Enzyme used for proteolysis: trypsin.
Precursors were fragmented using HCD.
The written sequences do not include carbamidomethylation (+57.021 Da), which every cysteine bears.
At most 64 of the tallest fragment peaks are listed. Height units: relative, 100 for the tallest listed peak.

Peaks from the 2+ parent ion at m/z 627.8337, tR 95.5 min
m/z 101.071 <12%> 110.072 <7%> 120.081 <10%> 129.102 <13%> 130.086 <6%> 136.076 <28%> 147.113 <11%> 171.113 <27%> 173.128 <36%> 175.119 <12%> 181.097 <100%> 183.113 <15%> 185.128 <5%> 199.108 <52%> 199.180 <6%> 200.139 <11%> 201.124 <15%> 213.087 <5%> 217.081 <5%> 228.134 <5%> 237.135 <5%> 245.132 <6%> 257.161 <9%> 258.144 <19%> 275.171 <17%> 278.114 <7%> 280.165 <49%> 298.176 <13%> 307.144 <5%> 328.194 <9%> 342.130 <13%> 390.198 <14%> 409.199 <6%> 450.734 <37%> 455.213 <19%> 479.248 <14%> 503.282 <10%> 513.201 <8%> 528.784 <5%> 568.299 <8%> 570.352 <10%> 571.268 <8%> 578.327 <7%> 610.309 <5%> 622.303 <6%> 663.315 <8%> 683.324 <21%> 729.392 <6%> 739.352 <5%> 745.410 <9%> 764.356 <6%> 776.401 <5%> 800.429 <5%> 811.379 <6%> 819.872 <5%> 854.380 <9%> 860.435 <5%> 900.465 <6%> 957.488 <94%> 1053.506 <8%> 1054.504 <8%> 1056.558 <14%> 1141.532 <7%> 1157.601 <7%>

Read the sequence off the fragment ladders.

The precursor is at m/z 627.8337, its charge is 2+, and its neutral mass is 1253.653 Da.

Take water plus a proton (19.018) as the start and read the y series from the C-terminus:
y1 147.113: +128.095 = K
y2 275.171: +128.058 = Q
y3 390.198: +115.027 = D
y4 503.282: +113.084 = L/I
y6 745.410: +242.128 = tentatively E + L/I, or K + N, order unknown
y7 860.435: +115.025 = D
y8 957.488: +97.053 = P
y9 1056.558: +99.070 = V
y10 1157.601: +101.043 = T
From the last y ion to the intact peptide (MH+): 97.06 = P

b ions: N-terminus first, starting mass one proton (1.007):
b2 199.108: +198.101 = tentatively P + T, order unknown
b3 298.176: +99.068 = V

Putting the steps together: PTVPD[gap 242.128]LDQK. This is not a full sequence. Read L as L or I.

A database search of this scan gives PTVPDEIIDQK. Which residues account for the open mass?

- EI: calculated 242.127, observed 242.128
Its calculated mass is 1253.650 Da, and the precursor gives 1253.653.

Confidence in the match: almost certain
Peaks accounted for: {"imm Q": 101.07, "y1-H2O": 129.10, "y1-NH3": 130.09, "y1": 147.11, "a2": 171.11, "int. TV-CO": 173.13, "b2-H2O": 181.10, "int. TV-H2O": 183.11, "b2": 199.11, "int. TV": 201.12, "int. PD": 213.09, "y2-H2O": 257.16, "y2-NH3": 258.14, "y2": 275.17, "b3-H2O": 280.17, "b3": 298.18, "int. PDE": 342.13, "y3": 390.20, "int. PDEI": 455.21, "y8²⁺": 479.25, "y4": 503.28, "y9²⁺": 528.78, "int. PDEII": 568.30, "int. PDEIID": 683.32, "y6": 745.41, "y7": 860.44, "y8": 957.49, "y9": 1056.56, "y10": 1157.60}